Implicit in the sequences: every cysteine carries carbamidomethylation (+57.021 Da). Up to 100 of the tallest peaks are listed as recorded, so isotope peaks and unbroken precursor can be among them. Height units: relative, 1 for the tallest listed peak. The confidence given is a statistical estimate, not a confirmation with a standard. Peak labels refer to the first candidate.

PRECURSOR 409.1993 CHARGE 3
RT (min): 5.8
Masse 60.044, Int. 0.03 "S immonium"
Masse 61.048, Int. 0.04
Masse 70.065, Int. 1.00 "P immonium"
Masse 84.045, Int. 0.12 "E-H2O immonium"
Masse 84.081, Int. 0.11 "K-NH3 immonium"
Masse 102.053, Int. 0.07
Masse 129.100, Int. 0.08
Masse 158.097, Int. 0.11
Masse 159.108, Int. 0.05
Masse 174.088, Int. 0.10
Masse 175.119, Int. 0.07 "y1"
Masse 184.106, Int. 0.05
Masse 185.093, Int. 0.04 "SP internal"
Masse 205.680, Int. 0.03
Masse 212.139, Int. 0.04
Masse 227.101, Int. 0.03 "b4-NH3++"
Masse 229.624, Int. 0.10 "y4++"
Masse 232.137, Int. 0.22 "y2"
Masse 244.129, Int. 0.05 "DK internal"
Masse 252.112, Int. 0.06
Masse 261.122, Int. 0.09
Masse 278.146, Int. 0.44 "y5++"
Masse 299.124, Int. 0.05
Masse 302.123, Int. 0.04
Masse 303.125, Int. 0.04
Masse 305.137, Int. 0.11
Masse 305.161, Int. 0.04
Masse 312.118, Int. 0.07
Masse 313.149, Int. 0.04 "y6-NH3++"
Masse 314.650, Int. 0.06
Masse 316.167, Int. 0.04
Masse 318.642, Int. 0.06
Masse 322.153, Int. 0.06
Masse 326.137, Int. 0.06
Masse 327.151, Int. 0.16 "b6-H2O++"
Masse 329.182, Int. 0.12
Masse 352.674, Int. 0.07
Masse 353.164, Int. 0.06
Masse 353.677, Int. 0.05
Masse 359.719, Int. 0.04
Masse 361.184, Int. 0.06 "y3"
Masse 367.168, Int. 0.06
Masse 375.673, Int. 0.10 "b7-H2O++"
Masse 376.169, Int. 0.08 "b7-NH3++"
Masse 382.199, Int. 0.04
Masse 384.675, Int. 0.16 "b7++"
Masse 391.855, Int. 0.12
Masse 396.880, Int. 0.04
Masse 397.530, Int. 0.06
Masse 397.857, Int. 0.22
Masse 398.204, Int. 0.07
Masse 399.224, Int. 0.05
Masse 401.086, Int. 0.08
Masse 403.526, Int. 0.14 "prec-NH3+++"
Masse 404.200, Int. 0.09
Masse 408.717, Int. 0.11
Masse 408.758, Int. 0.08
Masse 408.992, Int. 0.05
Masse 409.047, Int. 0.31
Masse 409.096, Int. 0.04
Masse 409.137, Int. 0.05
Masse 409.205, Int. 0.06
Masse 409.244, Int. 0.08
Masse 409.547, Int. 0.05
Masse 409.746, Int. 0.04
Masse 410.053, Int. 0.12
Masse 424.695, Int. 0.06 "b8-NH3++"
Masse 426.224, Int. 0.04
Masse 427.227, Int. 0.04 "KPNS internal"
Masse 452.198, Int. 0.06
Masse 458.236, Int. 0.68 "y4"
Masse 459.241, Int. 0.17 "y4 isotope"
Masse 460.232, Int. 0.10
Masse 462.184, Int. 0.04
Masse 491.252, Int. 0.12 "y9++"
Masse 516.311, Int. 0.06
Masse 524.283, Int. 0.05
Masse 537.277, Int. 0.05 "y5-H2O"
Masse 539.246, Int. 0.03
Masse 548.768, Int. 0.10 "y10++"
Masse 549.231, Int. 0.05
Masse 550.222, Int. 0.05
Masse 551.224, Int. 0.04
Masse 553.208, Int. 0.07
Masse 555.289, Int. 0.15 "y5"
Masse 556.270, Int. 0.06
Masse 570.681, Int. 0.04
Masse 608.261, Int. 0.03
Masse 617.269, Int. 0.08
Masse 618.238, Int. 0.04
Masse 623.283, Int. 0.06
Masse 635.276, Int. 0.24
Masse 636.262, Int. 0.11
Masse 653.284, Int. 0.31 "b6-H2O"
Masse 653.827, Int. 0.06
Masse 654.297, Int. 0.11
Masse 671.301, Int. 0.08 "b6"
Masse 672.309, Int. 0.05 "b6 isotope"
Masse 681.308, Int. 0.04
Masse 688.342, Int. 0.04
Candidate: EDKPNSPPEGR
Posterior probability: 0.99
Next best: none close
Matched intensity: 49%; Bond coverage: 7 of 10; Precursor neutral mass: 1224.576 Da

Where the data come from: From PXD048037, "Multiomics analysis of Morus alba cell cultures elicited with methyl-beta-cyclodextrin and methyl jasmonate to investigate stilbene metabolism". Species sampled: Morus alba. Experimental condition: material: suspension culture cells; extract: total protein, phenol extraction, tryptic digest. The protease here was trypsin. Instrument = 6550 iFunnel Q-TOF LC/MS; fragmentation = CID.